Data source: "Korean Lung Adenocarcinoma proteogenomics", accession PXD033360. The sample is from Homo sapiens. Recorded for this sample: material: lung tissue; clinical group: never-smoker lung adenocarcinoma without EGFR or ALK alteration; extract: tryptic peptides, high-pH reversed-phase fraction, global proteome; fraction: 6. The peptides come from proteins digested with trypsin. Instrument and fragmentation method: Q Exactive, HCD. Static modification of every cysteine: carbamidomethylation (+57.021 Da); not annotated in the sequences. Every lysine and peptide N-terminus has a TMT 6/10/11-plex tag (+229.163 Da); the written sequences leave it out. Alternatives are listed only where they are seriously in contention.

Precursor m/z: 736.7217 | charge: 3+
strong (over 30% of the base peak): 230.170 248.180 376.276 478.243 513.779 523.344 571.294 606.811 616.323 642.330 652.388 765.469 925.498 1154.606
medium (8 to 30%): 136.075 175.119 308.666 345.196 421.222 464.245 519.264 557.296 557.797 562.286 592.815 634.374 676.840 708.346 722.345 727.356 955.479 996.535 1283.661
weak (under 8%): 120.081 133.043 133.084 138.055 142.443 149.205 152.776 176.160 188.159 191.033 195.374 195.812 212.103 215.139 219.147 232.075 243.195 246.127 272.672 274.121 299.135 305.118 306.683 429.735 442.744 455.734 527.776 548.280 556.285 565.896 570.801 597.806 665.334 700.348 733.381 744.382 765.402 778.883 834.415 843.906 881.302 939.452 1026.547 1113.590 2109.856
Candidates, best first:
1) DRDQPNVSAACLEFK (prob. 0.99)
Elemental formula: C89[13C]8H156N24[15N]2O30S | Mass error: +1.0 ppm | Bonds covered: 13 of 14 | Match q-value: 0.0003 | Source protein: Cartilage intermediate layer protein 1 (CILP, O75339) | Location: 995-1009 | Observed mass: 2207.143 Da | Residues the ladder does not order: R2-D3
Peak assignments: 120.08 Imm-F, 133.04 Imm-C(cam), 212.10 int(PN), 230.17 tag ion, 232.08 int(AC), 246.13 int(CL-CO), 274.12 int(CL), 308.67 b3++, 345.20 b1, 376.28 y1, 421.22 b5++, 478.24 b6++, 519.26 b7-NH3++, 523.34 y2, 527.78 b7++, 562.29 b8-H2O++, 571.29 b8++, 597.81 b9-H2O++, 606.81 b9++, 616.32 b3, 634.37 y3-H2O, 642.33 b10++, 652.39 y3, 722.35 b11++, 727.36 b4-NH3, 744.38 b4, 765.47 y4, 778.88 b12++, 925.50 y5, 955.48 b6, 996.54 y6, 1154.61 y8, 1283.66 b10